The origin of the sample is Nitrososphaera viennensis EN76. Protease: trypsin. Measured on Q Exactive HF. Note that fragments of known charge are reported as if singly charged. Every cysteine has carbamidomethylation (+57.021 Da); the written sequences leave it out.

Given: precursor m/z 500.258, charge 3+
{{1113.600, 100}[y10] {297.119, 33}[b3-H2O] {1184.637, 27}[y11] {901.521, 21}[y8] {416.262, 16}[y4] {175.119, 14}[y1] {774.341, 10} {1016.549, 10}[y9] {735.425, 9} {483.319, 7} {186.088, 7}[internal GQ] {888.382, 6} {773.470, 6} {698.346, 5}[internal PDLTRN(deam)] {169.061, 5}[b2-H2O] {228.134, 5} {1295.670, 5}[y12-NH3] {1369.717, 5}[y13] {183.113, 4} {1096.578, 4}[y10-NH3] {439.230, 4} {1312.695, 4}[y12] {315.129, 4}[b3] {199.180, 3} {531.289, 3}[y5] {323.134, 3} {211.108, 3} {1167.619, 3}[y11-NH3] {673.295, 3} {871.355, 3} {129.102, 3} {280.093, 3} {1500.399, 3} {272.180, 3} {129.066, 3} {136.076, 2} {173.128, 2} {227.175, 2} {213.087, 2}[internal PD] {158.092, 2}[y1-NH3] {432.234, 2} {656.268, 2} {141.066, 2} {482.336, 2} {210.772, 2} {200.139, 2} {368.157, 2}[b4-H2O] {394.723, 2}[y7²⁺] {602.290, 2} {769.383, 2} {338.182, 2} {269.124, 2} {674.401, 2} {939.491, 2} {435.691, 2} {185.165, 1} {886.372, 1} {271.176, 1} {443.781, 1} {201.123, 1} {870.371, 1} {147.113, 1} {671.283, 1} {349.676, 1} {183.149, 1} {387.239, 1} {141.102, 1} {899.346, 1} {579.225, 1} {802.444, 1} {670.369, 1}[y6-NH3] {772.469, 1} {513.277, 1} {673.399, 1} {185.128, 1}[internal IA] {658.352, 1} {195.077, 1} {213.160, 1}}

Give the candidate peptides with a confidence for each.
EGQAPDLTRN(deam)GIAR, high, 98%

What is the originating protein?
Peptidase (NVIE_000010, A0A060HLW8), residues 431 to 444.

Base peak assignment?
m/z 1113.600 is y10: the last 10 residues (PDLTRNGIAR), charge 1+.

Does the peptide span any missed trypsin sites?
Cleavage did not occur after R9; the total is 1.